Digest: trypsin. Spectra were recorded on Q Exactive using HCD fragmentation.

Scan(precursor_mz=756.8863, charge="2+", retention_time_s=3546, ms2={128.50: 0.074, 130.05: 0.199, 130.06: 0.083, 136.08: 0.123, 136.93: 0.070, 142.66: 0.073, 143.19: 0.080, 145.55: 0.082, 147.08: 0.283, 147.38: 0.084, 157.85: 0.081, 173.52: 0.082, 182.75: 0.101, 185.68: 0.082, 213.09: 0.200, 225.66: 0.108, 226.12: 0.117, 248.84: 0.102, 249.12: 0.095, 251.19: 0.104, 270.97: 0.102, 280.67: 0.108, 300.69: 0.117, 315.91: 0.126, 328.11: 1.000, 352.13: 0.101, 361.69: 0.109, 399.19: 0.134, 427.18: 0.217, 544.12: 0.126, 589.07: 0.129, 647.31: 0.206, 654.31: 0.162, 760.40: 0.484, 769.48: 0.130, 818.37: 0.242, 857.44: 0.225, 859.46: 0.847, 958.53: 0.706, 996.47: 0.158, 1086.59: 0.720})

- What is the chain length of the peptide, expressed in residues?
  14 residues in total.

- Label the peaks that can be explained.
  647.31 y6+ | 760.40 y7+ +I | 859.46 y8+ +V | 958.53 y9+ +V | 1086.59 y10+ +Q | 213.09 b2+ +DP | 328.11 b3+ +D | 427.18 b4+ +V | 654.31 b6+ +QV | 399.19 a4+

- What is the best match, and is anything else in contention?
  1) DPDVQVVIQASGER - 99%

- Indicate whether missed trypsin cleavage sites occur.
  Zero missed sites.

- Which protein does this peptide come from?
  Glycogen synthase (glgA, A0A2K8U6P6), residues 336 to 349.

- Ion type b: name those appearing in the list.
  b2, b3, b4 and b6.